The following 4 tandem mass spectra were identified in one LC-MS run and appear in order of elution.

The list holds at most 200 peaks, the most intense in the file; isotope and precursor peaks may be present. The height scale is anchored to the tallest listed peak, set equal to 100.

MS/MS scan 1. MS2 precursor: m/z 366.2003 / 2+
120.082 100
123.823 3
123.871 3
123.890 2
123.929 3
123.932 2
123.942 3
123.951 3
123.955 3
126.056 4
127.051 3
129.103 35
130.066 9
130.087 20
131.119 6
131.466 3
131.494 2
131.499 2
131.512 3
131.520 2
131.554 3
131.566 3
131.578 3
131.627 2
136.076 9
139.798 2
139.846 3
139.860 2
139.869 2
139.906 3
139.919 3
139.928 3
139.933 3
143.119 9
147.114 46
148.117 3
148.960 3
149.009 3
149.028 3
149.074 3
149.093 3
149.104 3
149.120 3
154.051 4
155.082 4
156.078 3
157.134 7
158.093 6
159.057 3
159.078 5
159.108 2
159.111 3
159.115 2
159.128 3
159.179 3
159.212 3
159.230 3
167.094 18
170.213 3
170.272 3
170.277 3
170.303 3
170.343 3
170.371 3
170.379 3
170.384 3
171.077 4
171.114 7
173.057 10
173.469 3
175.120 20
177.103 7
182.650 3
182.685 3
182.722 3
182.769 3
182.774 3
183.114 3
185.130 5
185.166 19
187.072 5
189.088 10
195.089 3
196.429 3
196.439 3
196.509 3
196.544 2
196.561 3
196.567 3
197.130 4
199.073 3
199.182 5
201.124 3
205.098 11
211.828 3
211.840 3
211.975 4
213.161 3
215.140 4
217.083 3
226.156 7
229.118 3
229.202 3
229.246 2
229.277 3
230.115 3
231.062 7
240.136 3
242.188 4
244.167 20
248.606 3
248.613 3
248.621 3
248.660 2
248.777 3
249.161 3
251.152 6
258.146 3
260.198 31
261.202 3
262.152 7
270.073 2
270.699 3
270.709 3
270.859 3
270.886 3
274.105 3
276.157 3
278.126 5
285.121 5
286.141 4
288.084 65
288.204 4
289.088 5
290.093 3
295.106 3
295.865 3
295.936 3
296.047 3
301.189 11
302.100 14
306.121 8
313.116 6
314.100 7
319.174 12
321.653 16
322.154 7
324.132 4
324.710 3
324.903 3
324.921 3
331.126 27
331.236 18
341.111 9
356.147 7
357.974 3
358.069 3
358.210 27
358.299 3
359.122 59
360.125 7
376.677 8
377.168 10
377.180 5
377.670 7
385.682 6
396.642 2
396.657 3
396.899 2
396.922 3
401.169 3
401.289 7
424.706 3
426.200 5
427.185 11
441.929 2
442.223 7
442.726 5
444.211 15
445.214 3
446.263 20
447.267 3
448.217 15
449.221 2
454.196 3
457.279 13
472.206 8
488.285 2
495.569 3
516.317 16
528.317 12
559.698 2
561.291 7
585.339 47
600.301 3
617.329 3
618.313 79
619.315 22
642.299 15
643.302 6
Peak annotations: y_1-H2O at 129.103 | y_1-NH3 at 130.087 | a_2 at 143.119 | y_1 at 147.114 | y_1 M+1 at 148.117 | b_2 at 171.114 | y_2-H2O at 242.188 | a_3 at 258.146 | y_2 at 260.198 | y_2 M+1 at 261.202 | b_3 at 286.141 | int(GDD) at 288.084 | int(GDD) M+1 at 289.088 | int(DDA) at 302.100 | y_3 at 331.236 | int(GDDA) at 359.122 | int(GDDA) M+1 at 360.125 | b_4 at 401.169 | a_5 at 444.211 | a_5 M+1 at 445.214 | y_4 at 446.263 | y_4 M+1 at 447.267 | b_5-H2O at 454.196 | b_5 at 472.206 | y_5 at 561.291 | y_6-H2O at 600.301 | y_6 at 618.313 | y_6 M+1 at 619.315
Suggested sequence: IGDDALK [0.99]
Explained intensity: 34%; Backbone bonds with an ion: 6 of 6; Precursor neutral mass: 730.386 Da

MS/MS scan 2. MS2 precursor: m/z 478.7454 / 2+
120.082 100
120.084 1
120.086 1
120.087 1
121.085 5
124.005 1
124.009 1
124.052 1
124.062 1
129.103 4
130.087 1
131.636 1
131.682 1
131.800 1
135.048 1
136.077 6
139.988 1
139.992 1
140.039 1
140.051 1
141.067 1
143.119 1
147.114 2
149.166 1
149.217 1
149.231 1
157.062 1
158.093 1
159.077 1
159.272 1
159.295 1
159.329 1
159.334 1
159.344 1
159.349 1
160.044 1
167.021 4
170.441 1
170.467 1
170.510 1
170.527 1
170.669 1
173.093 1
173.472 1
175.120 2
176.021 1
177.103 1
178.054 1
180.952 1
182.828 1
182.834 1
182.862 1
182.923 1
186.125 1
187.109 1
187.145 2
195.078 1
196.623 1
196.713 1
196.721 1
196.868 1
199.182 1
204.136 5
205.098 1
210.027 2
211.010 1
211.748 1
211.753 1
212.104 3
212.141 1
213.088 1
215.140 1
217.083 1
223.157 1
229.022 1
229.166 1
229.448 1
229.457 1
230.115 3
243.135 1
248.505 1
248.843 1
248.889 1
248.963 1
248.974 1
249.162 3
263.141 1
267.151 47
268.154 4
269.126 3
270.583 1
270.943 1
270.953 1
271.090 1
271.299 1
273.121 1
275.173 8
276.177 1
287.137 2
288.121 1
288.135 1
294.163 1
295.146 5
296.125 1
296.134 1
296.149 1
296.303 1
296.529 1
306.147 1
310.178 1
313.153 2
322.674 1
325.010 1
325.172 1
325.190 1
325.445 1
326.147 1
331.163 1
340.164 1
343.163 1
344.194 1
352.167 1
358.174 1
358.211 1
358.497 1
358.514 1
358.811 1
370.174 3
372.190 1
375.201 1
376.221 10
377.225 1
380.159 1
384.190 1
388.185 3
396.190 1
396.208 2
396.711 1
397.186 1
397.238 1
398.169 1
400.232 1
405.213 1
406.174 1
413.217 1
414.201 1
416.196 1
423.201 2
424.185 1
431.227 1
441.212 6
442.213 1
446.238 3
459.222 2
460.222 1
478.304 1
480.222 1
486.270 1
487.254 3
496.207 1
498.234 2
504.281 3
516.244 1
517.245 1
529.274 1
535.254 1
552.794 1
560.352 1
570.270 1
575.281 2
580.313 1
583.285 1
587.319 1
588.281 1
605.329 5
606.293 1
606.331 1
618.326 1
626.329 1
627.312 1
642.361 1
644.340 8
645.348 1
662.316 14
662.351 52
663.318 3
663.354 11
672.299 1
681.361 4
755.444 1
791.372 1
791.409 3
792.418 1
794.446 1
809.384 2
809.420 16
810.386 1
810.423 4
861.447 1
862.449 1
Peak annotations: imm(F) at 120.082 | y_1-H2O at 129.103 | y_1-NH3 at 130.087 | int(GT-H2O) at 141.067 | y_1 at 147.114 | int(GT) at 159.077 | int(TA) at 173.093 | int(FG-CO) at 177.103 | y_2-H2O at 186.125 | y_2-NH3 at 187.109 | y_2 at 204.136 | int(FG) at 205.098 | int(TQ-H2O) at 212.104 | int(TQ) at 230.115 | a_2 at 267.151 | a_2 M+1 at 268.154 | int(GTQ-H2O) at 269.126 | y_3 at 275.173 | y_3 M+1 at 276.177 | int(GTQ) at 287.137 | int(FGT-H2O) at 288.135 | y_6-H2O^2+ at 294.163 | b_2 at 295.146 | b_2 M+1 at 296.149 | int(FGT) at 306.147 | int(TQT-H2O) at 313.153 | y_7-H2O^2+ at 322.674 | int(TQT) at 331.163 | b_3 at 352.167 | int(QTAG) at 358.174 | y_4-H2O at 358.211 | y_4 at 376.221 | y_4 M+1 at 377.225 | int(GTQT) at 388.185 | y_8-H2O^2+ at 396.208 | y_8-H2O^2+ M+1 at 396.711 | y_8^2+ at 405.213 | y_5-H2O at 486.270 | y_5-NH3 at 487.254 | y_5 at 504.281 | y_6-H2O at 587.319 | y_6 at 605.329 | y_6 M+1 at 606.331 | y_7-H2O at 644.340 | y_7-H2O M+1 at 645.348 | y_7 at 662.351 | y_7 M+1 at 663.354 | y_8-H2O at 791.409 | y_8-H2O M+1 at 792.418 | y_8 at 809.420 | y_8 M+1 at 810.423
Suggested sequence: FFGTQTAGK [0.99]
Explained intensity: 69%; Backbone bonds with an ion: 8 of 8; Precursor neutral mass: 955.476 Da

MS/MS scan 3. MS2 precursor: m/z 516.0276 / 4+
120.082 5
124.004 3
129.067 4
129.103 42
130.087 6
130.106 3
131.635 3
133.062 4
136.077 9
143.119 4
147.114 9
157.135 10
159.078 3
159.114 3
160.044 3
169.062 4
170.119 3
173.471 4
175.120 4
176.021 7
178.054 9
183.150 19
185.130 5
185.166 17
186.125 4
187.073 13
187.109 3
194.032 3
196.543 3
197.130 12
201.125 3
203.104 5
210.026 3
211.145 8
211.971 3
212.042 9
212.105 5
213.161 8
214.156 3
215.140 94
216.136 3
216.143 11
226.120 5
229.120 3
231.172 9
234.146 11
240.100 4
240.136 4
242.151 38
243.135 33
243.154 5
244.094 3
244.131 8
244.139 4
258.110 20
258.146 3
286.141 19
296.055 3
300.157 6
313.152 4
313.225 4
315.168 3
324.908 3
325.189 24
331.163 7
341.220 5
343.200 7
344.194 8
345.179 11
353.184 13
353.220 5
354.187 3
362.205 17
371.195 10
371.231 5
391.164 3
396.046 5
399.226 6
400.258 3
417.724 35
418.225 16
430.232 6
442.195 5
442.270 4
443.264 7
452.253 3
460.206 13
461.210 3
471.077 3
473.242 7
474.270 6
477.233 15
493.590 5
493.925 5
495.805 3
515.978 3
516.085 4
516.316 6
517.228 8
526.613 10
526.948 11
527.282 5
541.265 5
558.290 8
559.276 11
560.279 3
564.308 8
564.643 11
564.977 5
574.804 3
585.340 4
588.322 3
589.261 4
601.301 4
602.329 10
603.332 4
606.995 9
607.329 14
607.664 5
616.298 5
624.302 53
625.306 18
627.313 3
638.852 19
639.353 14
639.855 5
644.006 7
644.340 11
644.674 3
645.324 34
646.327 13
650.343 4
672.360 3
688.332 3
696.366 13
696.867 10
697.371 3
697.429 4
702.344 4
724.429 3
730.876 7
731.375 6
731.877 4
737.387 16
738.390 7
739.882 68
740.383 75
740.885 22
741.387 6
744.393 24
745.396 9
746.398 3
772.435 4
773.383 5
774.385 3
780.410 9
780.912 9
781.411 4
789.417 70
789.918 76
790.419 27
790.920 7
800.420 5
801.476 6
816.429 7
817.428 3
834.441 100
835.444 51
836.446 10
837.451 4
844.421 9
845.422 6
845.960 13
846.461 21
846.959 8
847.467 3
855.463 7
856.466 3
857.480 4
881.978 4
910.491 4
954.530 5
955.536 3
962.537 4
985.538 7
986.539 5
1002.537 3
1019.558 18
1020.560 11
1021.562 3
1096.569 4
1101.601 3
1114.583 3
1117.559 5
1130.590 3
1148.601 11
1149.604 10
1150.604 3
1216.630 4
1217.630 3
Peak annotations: imm(F) at 120.082 | int(GA) at 129.067 | y_1-H2O at 129.103 | y_1-NH3 at 130.087 | y_1-H2O M+1 at 130.106 | y_1 at 147.114 | int(AI-CO) at 157.135 | int(EG-CO) at 159.078 | int(VS-CO) at 159.114 | int(EG-H2O) at 169.062 | int(PI-CO) at 183.150 | int(AI) at 185.130 | int(IV-CO) at 185.166 | int(GK) at 186.125 | int(EG) at 187.073 | int(VS) at 187.109 | int(PI) at 211.145 | int(IV) at 213.161 | a_2 at 215.140 | y_2-H2O at 216.136 | a_2 M+1 at 216.143 | y_2 at 234.146 | int(EGA-H2O) at 240.100 | int(KE-H2O) at 240.136 | int(GAI) at 242.151 | b_2 at 243.135 | int(GAI) M+1 at 243.154 | int(DQ) at 244.094 | int(DK) at 244.131 | int(EGA) at 258.110 | int(KE) at 258.146 | b_3 at 300.157 | int(SDK-H2O) at 313.152 | int(KEG) at 315.168 | int(SDK) at 331.163 | int(GAIV) at 341.220 | a_4 at 343.200 | y_3-H2O at 344.194 | y_3-NH3 at 345.179 | b_4-H2O at 353.184 | b_4-H2O M+1 at 354.187 | y_3 at 362.205 | b_4 at 371.195 | int(AIVS) at 371.231 | int(FDQ) at 391.164 | y_7^2+ at 417.724 | y_7^2+ M+1 at 418.225 | int(VSDK) at 430.232 | int(KEGK) at 443.264 | y_4-NH3 at 460.206 | y_4-NH3 M+1 at 461.210 | int(PIFD) at 473.242 | y_4 at 477.233 | y_13^3+ at 493.590 | y_13^3+ M+1 at 493.925 | y_14^3+ at 526.613 | y_14^3+ M+1 at 526.948 | y_14^3+ M+2 at 527.282 | y_15^3+ at 564.308 | y_15^3+ M+1 at 564.643 | y_15^3+ M+2 at 564.977 | y_10^2+ at 574.804 | int(PIFDQ) at 601.301 | y_17^3+ at 606.995 | y_17^3+ M+1 at 607.329 | y_17^3+ M+2 at 607.664 | y_5 at 624.302 | y_5 M+1 at 625.306 | y_11^2+ at 638.852 | y_11^2+ M+1 at 639.353 | y_11^2+ M+2 at 639.855 | int(PIFDQS) at 688.332 | y_12^2+ at 696.366 | y_12^2+ M+1 at 696.867 | y_12^2+ M+2 at 697.371 | y_13-H2O^2+ at 730.876 | y_13-H2O^2+ M+1 at 731.375 | y_13-H2O^2+ M+2 at 731.877 | y_6 at 737.387 | y_6 M+1 at 738.390 | y_13^2+ at 739.882 | y_13^2+ M+1 at 740.383 | y_13^2+ M+2 at 740.885 | y_13^2+ M+3 at 741.387 | y_14-H2O^2+ at 780.410 | y_14-H2O^2+ M+1 at 780.912 | y_14-H2O^2+ M+2 at 781.411 | y_14^2+ at 789.417 | y_14^2+ M+1 at 789.918 | y_14^2+ M+2 at 790.419 | y_14^2+ M+3 at 790.920 | y_7-H2O at 816.429 | y_7-H2O M+1 at 817.428 | y_7 at 834.441 | y_7 M+1 at 835.444 | y_7 M+2 at 836.446 | y_7 M+3 at 837.451 | y_15^2+ at 845.960 | y_15^2+ M+1 at 846.461 | y_15^2+ M+2 at 846.959 | y_15^2+ M+3 at 847.467 | y_8 at 962.537 | y_9-NH3 at 1002.537 | y_9 at 1019.558 | y_9 M+1 at 1020.560 | y_9 M+2 at 1021.562 | y_10-H2O at 1130.590 | y_10 at 1148.601 | y_10 M+1 at 1149.604 | y_10 M+2 at 1150.604
Suggested sequence: LEGAIVSDKEGKPIFDQSK [0.99]
Explained intensity: 75%; Backbone bonds with an ion: 17 of 18; Precursor neutral mass: 2060.081 Da

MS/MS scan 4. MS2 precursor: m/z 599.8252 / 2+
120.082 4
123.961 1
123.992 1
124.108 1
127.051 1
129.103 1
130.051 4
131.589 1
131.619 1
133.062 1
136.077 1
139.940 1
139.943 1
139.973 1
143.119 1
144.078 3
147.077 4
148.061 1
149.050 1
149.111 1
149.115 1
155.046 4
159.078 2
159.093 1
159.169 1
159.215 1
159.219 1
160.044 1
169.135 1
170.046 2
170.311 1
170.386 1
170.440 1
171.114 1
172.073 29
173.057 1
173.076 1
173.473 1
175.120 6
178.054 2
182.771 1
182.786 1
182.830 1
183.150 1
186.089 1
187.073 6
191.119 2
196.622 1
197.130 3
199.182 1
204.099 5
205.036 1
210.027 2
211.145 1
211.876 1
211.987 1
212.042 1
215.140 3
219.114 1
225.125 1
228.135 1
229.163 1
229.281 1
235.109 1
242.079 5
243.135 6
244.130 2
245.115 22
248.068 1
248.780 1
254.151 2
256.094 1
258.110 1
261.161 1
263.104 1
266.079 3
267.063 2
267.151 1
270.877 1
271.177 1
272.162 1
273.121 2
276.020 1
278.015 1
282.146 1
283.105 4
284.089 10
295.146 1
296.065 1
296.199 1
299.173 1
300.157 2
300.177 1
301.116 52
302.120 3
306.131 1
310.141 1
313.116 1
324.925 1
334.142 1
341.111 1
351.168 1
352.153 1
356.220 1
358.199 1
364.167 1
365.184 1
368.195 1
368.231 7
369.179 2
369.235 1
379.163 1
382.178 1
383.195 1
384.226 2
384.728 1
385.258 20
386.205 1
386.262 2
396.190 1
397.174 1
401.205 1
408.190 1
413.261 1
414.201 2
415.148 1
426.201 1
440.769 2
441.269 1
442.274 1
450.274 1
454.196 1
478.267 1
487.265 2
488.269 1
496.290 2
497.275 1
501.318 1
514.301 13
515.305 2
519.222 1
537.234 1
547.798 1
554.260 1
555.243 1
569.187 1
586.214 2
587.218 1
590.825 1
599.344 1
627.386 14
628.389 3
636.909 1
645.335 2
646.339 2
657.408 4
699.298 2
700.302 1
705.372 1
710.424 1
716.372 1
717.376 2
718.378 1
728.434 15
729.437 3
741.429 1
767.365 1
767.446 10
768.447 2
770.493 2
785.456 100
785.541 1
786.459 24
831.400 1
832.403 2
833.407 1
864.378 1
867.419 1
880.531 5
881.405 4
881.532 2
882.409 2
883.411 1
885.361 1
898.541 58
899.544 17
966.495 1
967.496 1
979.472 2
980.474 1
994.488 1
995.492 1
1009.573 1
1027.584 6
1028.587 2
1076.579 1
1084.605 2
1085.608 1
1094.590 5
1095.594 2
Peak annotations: int(IG-CO) at 143.119 | a_2 at 144.078 | b_2-NH3 at 155.046 | int(GT) at 159.078 | int(IG) at 171.114 | b_2 at 172.073 | b_2 M+1 at 173.076 | y_1 at 175.120 | int(PI-CO) at 183.150 | int(GE) at 187.073 | int(TI-H2O) at 197.130 | int(PI) at 211.145 | int(TI) at 215.140 | int(EI-H2O) at 225.125 | int(EI) at 243.135 | int(IGT-H2O) at 254.151 | y_2-NH3 at 271.177 | int(IGT) at 272.162 | a_3 at 273.121 | int(GEI-H2O) at 282.146 | b_3-H2O at 283.105 | b_3-NH3 at 284.089 | int(GEI) at 300.157 | b_3 at 301.116 | b_3 M+1 at 302.120 | y_3-NH3 at 368.231 | y_3-NH3 M+1 at 369.235 | y_7-H2O^2+ at 384.226 | y_7-H2O^2+ M+1 at 384.728 | y_3 at 385.258 | a_4 at 386.205 | y_3 M+1 at 386.262 | b_4-H2O at 396.190 | b_4-NH3 at 397.174 | int(EIGT) at 401.205 | b_4 at 414.201 | y_8-H2O^2+ at 440.769 | y_8-H2O^2+ M+1 at 441.269 | b_5-NH3 at 454.196 | y_4-H2O at 496.290 | y_4-NH3 at 497.275 | y_4 at 514.301 | y_4 M+1 at 515.305 | b_6-H2O at 554.260 | b_6-NH3 at 555.243 | p-H2O^2+ at 590.825 | y_5 at 627.386 | y_5 M+1 at 628.389 | y_6-H2O at 710.424 | y_6 at 728.434 | y_6 M+1 at 729.437 | y_7-H2O at 767.446 | y_7-H2O M+1 at 768.447 | y_7 at 785.456 | y_7 M+1 at 786.459 | y_8-H2O at 880.531 | y_8-H2O M+1 at 881.532 | y_8 at 898.541 | y_8 M+1 at 899.544 | y_9-H2O at 1009.573 | y_9 at 1027.584 | y_9 M+1 at 1028.587 | y_10 at 1084.605 | y_10 M+1 at 1085.608
Suggested sequence: NGEIGTIEPIR [0.99]
Explained intensity: 73%; Backbone bonds with an ion: 9 of 10; Precursor neutral mass: 1197.636 Da

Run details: The analysed material came from Candidatus Kuenenia stuttgartensis. Cell extract of the anammox bacterium Kuenenia stuttgartiensis strain CSTR1 was separated by size exclusion chromatography into 0.5 mL fractions. Each fraction and the crude extract were analysed by shotgun proteomics to map protein elution profiles. Proteins were digested with trypsin. Spectra from Orbitrap Fusion, fragmentation method HCD.